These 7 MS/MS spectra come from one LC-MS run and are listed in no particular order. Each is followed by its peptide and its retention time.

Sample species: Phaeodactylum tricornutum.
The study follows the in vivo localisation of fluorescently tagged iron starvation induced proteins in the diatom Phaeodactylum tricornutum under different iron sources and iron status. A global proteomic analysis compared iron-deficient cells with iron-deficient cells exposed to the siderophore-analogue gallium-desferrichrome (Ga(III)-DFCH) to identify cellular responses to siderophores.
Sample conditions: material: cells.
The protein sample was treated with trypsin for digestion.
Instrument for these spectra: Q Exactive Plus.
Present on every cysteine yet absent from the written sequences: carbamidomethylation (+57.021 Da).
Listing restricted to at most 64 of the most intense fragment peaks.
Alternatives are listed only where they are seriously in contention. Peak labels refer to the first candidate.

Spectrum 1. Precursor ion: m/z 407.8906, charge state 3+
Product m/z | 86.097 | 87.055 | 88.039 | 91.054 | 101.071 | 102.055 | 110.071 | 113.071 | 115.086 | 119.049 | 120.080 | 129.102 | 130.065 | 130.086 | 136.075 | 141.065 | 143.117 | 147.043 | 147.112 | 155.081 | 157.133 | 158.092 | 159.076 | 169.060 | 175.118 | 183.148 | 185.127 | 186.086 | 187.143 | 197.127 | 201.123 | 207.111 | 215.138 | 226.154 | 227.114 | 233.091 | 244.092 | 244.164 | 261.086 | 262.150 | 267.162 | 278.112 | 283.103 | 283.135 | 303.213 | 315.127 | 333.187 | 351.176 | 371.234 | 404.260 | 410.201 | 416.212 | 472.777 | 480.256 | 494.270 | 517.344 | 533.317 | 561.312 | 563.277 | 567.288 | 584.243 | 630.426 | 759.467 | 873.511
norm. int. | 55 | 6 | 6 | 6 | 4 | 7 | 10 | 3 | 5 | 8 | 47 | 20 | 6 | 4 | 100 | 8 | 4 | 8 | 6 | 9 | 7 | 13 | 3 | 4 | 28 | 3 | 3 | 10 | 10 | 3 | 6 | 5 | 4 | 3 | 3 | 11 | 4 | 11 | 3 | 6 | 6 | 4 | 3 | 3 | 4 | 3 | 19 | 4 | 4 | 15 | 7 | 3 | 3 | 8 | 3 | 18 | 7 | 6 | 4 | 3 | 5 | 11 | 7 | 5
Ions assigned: 136.075: imm Y, 86.097: imm L/I, 175.118: y1, 517.344: y4, 404.260: y3, 158.092: y1-NH3, 630.426: y5, 186.086: int(NA), 187.143: int(LT-CO), 102.055: imm E, 759.467: y6, 87.055: imm N, 873.511: y7, 278.112: b2, 244.092: int(NE), 215.138: int(LT), 371.234: y6-H2O++, 303.213: y2, 315.127: int(ANE), 197.127: int(LT-H2O), 472.777: y8++, 261.086: b2-NH3
Proposed sequence: YNANELLTKR
How sure: secure, 99%
Also possible: none found
tR = 25.9 min

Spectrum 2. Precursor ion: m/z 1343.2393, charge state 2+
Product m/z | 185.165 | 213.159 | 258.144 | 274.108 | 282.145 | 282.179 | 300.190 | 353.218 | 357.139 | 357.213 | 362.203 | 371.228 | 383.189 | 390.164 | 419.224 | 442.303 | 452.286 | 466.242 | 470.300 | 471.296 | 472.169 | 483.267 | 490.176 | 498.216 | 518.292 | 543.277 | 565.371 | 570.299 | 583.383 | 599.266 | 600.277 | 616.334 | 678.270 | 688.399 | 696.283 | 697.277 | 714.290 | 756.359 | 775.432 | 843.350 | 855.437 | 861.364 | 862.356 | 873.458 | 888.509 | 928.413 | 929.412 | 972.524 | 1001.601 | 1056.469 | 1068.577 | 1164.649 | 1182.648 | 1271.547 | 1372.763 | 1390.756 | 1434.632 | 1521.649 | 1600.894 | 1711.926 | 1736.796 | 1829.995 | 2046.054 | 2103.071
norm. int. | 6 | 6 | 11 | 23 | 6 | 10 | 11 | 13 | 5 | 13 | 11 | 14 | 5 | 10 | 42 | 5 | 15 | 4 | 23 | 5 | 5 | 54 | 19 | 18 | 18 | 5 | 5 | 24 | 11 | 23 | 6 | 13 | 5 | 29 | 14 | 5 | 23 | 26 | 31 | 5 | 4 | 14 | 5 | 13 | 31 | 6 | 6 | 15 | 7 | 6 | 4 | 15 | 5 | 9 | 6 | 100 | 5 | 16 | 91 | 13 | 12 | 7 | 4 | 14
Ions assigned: 1390.756: y14, 1600.894: y16, 419.224: y5, 775.432: y9, 888.509: y10, 688.399: y8, 470.300: b5, 518.292: y6, 452.286: b5-H2O, 1164.649: y12, 2103.071: y21, 371.228: int(ISLG), 1711.926: y17-NH3, 616.334: int(PEYIL), 357.213: int(SGLV), 300.190: b3, 258.144: int(SLG), 362.203: y4, 583.383: b6, 282.179: b3-H2O, 390.164: int(PEY), 1829.995: y18, 1001.601: y11, 1372.763: y14-H2O, 213.159: b2, 185.165: a2, 565.371: b6-H2O, 442.303: a5, 1182.648: b12, 2046.054: y20, 1068.577: b11-NH3
Proposed sequence: VISLGIGDTTQPIPEYILSGLVGGASK
How sure: secure, 99%
Also possible: none found
tR = 90.2 min

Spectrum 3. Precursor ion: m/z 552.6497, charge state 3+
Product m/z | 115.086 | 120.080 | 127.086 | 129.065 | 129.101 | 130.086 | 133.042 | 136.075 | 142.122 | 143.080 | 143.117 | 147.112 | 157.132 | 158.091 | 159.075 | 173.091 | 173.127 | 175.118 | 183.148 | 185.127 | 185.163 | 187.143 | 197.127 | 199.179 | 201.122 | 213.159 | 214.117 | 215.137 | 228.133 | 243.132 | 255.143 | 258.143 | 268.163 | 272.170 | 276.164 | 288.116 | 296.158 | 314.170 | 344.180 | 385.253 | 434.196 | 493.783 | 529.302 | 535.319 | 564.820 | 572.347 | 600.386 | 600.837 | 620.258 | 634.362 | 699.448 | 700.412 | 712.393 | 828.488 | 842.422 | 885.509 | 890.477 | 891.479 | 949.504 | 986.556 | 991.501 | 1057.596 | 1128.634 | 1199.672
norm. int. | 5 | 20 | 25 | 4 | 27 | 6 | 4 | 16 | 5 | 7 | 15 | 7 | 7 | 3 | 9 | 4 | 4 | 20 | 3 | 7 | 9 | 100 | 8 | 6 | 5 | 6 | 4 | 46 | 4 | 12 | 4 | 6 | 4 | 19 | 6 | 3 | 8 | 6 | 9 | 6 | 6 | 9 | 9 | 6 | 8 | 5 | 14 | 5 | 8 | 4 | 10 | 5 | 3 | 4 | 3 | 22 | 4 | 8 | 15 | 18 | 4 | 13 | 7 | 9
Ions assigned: 187.143: a2, 215.137: b2, 885.509: y8, 175.118: y1, 272.170: y2, 986.556: y9, 600.386: y5, 1057.596: y10, 243.132: int(IE), 699.448: y6, 493.783: y9++, 1199.672: y12, 159.075: int(TG), 529.302: y10++, 344.180: b3, 296.158: int(EIA-H2O), 564.820: y11++, 197.127: b2-H2O, 143.080: int(AA), 157.132: int(IA-CO), 185.127: int(IA), 1128.634: y11, 314.170: int(EIA), 385.253: y3, 115.086: int(AA-CO), 173.091: int(AT), 828.488: y7, 255.143: y2-NH3, 214.117: int(AAA), 712.393: y14-H2O++, 288.116: int(TGE), 158.091: y1-NH3
Proposed sequence: TIEIAAATGEVSKIPR
How sure: secure, 99%
Also possible: none found
tR = 42.5 min

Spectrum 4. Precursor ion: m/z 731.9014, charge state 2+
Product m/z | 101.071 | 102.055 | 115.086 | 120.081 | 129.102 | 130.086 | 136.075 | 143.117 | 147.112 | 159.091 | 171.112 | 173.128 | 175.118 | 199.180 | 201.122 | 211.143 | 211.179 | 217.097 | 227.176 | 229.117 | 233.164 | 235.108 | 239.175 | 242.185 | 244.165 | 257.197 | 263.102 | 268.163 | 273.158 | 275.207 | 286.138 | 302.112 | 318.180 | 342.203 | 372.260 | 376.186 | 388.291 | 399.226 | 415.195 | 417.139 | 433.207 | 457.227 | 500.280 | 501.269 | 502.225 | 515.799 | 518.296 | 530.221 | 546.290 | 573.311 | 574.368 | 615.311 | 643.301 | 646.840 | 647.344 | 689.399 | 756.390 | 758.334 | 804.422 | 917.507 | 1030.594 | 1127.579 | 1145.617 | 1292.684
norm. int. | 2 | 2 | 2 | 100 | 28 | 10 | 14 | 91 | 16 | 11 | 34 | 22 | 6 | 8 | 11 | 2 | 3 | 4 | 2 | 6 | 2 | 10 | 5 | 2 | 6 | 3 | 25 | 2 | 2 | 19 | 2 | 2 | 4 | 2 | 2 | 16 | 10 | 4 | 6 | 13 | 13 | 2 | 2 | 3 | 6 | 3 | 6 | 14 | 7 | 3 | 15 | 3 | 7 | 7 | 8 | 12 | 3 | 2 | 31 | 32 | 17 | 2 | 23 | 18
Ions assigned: 120.081: imm F, 143.117: a2, 171.112: b2, 917.507: y7, 804.422: y6, 129.102: y1-H2O, 263.102: int(FD), 1145.617: y9, 275.207: y2, 1292.684: y10, 1030.594: y8, 147.112: y1, 376.186: int(IFD), 574.368: y4, 530.221: int(IDDW), 433.207: b4, 417.139: int(DDW), 689.399: y5, 159.091: imm W, 201.122: int(DL-CO), 130.086: y1-NH3, 235.108: int(FD-CO), 388.291: y3, 199.180: int(LI-CO), 647.344: y10++ M+1, 646.840: y10++, 546.290: b5, 415.195: b4-H2O, 518.296: a5, 229.117: int(DL), 318.180: b3, 756.390: b7-H2O, 573.311: y9++, 257.197: y2-H2O, 515.799: y8++, 242.185: int(LK), 302.112: int(DW), 457.227: int(DLID), 342.203: int(DLI), 227.176: int(LI)
Proposed sequence: GIFDLIDDWLKK
How sure: secure, 99%
Also possible: none found
tR = 90.7 min

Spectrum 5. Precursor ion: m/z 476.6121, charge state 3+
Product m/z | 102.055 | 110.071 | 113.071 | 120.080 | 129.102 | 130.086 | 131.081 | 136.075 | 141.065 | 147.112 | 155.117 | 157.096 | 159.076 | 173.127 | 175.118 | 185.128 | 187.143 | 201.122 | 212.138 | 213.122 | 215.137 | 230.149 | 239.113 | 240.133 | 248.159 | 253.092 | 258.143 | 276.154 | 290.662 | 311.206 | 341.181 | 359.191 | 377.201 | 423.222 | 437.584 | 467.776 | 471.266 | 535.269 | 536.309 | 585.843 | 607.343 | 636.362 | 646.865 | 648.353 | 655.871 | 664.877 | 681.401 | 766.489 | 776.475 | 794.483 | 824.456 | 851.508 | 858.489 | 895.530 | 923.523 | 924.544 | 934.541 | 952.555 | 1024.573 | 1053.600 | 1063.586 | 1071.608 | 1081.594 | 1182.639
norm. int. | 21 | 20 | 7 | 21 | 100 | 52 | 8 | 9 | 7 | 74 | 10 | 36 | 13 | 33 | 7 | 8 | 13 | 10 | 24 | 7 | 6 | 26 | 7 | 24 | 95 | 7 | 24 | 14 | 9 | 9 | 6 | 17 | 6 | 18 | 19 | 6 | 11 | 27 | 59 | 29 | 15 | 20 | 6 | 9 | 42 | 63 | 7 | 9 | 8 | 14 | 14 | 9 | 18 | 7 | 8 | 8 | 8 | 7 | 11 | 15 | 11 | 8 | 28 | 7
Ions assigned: 129.102: a2, 248.159: y2, 147.112: y1, 664.877: y13++, 536.309: y10++, 130.086: y1-NH3, 655.871: y13-H2O++, 157.096: b2, 173.127: int(TV-CO), 585.843: y11++, 535.269: y5, 230.149: a3, 258.143: b3, 240.133: b3-H2O, 102.055: imm E, 636.362: y12++, 858.489: y8, 359.191: y3-H2O, 1053.600: y10-H2O, 159.076: int(GT), 201.122: int(TV), 648.353: y6, 1071.608: y10, 131.081: int(GT-CO), 141.065: int(GT-H2O), 377.201: y3
Proposed sequence: VGTVGRPLIGTETK
How sure: secure, 99%
Also possible: none found
tR = 24.3 min

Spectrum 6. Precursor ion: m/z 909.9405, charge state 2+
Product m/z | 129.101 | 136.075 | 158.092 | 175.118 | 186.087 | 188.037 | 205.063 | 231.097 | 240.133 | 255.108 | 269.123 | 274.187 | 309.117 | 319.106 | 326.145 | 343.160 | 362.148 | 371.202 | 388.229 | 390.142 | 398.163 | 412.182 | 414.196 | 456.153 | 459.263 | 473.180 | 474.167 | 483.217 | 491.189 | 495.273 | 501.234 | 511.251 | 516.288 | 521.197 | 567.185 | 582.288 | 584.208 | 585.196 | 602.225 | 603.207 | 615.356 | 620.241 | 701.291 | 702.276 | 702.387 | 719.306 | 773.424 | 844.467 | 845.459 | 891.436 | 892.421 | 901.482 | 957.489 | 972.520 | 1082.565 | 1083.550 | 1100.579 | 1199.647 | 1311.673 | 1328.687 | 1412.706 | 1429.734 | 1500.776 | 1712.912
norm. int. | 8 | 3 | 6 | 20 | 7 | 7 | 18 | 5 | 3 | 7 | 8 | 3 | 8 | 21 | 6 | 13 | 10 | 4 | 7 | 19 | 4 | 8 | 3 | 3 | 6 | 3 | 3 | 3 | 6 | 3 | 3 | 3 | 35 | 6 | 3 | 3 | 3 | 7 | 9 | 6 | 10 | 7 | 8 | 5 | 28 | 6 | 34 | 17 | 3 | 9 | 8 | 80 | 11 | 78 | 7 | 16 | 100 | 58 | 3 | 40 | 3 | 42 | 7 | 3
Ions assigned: 1100.579: y12, 901.482: y10, 972.520: y11, 1199.647: y13, 1429.734: y15, 1328.687: y14, 516.288: y5, 773.424: y8, 702.387: y7, 319.106: b3, 175.118: y1, 390.142: b4, 205.063: b2, 844.467: y9, 1083.550: y12-NH3, 615.356: y6, 362.148: a4, 602.225: b6-H2O, 701.291: b7-H2O, 186.087: int(NA), 1500.776: y16, 255.108: b3-CH4SO, 388.229: y3, 1082.565: y12-H2O, 719.306: b7, 603.207: b6-NH3, 326.145: b4-CH4SO, 459.263: y4, 491.189: b5, 158.092: y1-NH3, 231.097: int(TE), 702.276: b7-NH3, 371.202: y3-NH3, 473.180: b5-H2O, 474.167: b5-NH3, 1412.706: y15-NH3, 1311.673: y14-NH3, 274.187: y2
Proposed sequence: GM(ox)NATEVQAGAASVGANVR
How sure: secure, 99%
Also possible: none found
tR = 30.5 min

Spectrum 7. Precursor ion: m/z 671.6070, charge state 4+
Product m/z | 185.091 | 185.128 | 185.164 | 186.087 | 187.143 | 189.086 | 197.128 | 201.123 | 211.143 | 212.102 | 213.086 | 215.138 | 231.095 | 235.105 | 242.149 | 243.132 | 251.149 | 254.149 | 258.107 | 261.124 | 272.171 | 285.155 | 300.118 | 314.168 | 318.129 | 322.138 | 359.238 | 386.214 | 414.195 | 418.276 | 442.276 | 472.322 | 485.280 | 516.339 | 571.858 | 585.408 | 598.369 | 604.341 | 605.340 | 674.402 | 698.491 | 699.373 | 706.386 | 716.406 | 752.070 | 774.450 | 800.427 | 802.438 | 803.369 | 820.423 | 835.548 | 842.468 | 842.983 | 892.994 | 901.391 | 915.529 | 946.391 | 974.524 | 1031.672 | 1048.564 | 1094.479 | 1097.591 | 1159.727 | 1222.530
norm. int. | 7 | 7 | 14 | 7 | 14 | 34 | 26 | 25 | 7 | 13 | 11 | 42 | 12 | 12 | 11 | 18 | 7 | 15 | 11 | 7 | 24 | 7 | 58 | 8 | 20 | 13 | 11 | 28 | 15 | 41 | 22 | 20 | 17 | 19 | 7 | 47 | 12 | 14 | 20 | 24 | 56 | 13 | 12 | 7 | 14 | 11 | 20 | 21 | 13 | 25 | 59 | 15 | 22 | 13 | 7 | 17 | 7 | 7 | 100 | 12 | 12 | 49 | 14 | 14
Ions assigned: 1031.672: y9, 835.548: y7, 300.118: b3-H2O, 698.491: y6, 585.408: y5, 215.138: int(EL-CO), 418.276: y7++, 189.086: b2, 197.128: int(PV), 201.123: int(LS), 318.129: b3, 472.322: y4, 516.339: y9++, 243.132: int(EL), 842.468: y14++, 1159.727: y10, 892.994: y15++, 322.138: int(SAY), 235.105: int(AY), 231.095: int(TE), 242.149: int(LQ), 359.238: y3, 213.086: int(TE-H2O), 571.858: y10-NH3++, 251.149: int(HL), 185.128: int(LA)
Proposed sequence: STELSAYFTHCNLQPVHLLLALR
How sure: secure, 99%
Also possible: none found
tR = 69.6 min